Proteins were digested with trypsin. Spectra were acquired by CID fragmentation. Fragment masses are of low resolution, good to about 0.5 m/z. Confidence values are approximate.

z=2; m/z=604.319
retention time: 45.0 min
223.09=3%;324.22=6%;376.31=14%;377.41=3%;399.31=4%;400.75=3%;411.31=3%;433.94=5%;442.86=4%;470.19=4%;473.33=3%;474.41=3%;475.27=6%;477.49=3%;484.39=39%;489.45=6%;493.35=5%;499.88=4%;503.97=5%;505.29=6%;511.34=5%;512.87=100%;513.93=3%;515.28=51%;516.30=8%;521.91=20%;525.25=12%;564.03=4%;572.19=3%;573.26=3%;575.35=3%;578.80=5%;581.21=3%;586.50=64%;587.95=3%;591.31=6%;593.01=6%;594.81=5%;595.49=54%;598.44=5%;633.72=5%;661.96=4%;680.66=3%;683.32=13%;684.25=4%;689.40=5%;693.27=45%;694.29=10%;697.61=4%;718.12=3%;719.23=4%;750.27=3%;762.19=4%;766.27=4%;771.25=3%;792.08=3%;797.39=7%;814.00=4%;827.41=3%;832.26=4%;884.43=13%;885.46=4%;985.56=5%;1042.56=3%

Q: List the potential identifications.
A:
#1 (tmt)-WVPAGGSTGF | high, 99%

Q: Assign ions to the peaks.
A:
m/z 223.09: y2
m/z 324.22: y3
m/z 515.28: b2
m/z 516.30: b2 13C
m/z 525.25: y6
m/z 595.49: parent-H2O++
m/z 683.32: b4
m/z 684.25: b4 13C
m/z 693.27: y8
m/z 694.29: y8 13C
m/z 797.39: b6
m/z 884.43: b7
m/z 885.46: b7 13C
m/z 985.56: b8
m/z 1042.56: b9

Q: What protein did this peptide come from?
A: Protein enabled homolog (ENAH, Q8N8S7), residues 23 to 32.

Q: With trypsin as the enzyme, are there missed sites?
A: Zero.

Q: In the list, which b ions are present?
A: b2, b4, b6, b7, b8 and b9.

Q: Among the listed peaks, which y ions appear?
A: y2, y3, y6 and y8.